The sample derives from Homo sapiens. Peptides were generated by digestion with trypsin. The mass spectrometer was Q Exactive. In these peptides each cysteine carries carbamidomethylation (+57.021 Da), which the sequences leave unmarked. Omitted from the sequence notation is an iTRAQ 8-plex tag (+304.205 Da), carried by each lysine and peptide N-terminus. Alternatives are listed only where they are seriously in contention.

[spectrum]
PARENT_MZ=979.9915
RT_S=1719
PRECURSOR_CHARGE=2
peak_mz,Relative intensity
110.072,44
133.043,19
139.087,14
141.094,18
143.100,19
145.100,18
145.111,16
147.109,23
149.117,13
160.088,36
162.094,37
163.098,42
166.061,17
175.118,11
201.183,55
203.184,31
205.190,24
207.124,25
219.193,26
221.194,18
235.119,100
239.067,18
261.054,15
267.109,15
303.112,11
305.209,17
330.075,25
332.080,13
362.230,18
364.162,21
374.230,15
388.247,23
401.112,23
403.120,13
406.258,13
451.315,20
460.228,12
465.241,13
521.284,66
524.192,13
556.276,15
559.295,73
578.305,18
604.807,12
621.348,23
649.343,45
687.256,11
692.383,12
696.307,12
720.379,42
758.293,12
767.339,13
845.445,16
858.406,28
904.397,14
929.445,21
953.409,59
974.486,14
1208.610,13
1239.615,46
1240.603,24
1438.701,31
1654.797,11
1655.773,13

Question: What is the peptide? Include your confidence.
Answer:
1. TDGAAPNVAPSDVGGGGGR | confident

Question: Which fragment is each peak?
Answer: y1 175.118, b1 406.258, y6 460.228, b2 521.284, y7 559.295, b3 578.305, a4 621.348, b4 649.343, a5 692.383, b5 720.379, y10 858.406, y11 929.445, y14 1239.615, y17 1438.701